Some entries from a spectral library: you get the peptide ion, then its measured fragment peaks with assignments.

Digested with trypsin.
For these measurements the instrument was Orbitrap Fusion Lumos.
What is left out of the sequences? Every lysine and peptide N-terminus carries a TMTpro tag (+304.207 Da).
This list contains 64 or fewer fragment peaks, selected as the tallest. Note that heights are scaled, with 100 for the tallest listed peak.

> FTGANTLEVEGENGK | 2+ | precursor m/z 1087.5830
(808.448 100%) <y5>; (1138.606 100%) <b8>; (452.283 95%) <b1>; (1079.070 83%) <p-NH3 2+>; (937.489 79%) <y6>; (2013.028 71%); (622.383 63%) <y3>; (2019.036 62%)
(508.342 59%) <y2>; (1237.675 58%) <b9>; (1036.559 57%) <y7>; (1009.564 53%) <b7>; (1366.716 51%) <b10>; (795.432 51%) <b5>; (1078.579 50%) <p-H2O 2+>; (896.478 50%) <b6>
(226.822 47%); (681.389 46%) <b4>; (1165.601 43%) <y8>; (424.288 40%) <a1>; (553.330 39%) <b2>; (230.170 39%); (2017.025 37%); (305.214 35%) <tag ion>
(610.352 35%) <b3>; (1278.685 31%) <y9>; (451.320 28%) <y1>; (1722.876 27%) <y14>; (1996.017 24%); (1379.735 22%) <y10>; (751.425 21%) <y4>; (1621.835 20%) <y13>
(1552.781 20%) <b12>; (1493.773 18%) <y11>; (2002.013 18%); (919.484 17%) <y6-H2O>; (233.179 16%); (1944.983 15%); (653.392 15%) <a4>; (1869.959 14%)
(981.564 14%) <a7>; (1723.853 14%) <b14>; (1666.825 13%) <b13>; (388.289 13%); (1110.613 12%) <a8>; (878.470 12%) <b6-H2O>; (991.551 11%) <b7-H2O>; (1994.995 11%)
(852.459 11%); (1147.586 10%) <y8-H2O>; (1996.976 9%); (1423.732 9%) <b11>; (1705.856 8%); (1941.973 8%); (868.482 8%) <a6>; (1070.062 8%)
(935.483 8%); (605.357 8%) <y3-NH3>; (1564.810 8%) <y12>; (1999.013 7%); (1065.569 7%); (1209.680 7%) <a9>; (1851.919 7%); (1977.993 7%)
Certainty: 0.99

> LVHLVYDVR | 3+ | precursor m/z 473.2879
(517.366 100%) <b2>; (274.187 86%) <y2>; (110.071 56%) <immonium H>; (327.716 51%) <b3 2+>; (418.298 49%) <b1>; (651.344 29%) <y5>; (764.428 28%) <y6>; (654.424 16%) <b3>
(552.276 13%) <y4>; (175.119 12%) <y1>; (384.258 10%) <b4 2+>; (390.303 8%) <a1>; (489.371 8%) <a2>; (901.486 7%) <y7>; (257.160 7%) <y2-NH3>; (313.719 6%)
(226.826 6%); (378.166 5%) <VYD internal>; (305.214 5%) <tag ion>; (516.361 4%); (158.092 4%) <y1-NH3>; (251.149 3%) <HL internal>; (626.430 3%) <a3>; (535.251 3%) <y4-NH3>
(628.307 3%); (223.155 3%) <HL-CO internal>; (572.837 3%) <b7 2+>; (350.218 3%) <VHL internal>; (370.261 3%); (433.793 3%) <b5 2+>; (417.292 3%); (185.164 3%) <LV-CO internal>
(389.213 3%) <y3>; (1000.556 3%) <y8>; (451.246 2%) <y7 2+>; (213.159 2%) <LV internal>; (237.134 2%) <VH internal>; (279.097 2%) <YD internal>; (491.248 1%) <LVYD internal>; (226.810 1%)
(419.794 1%)
Certainty: 0.99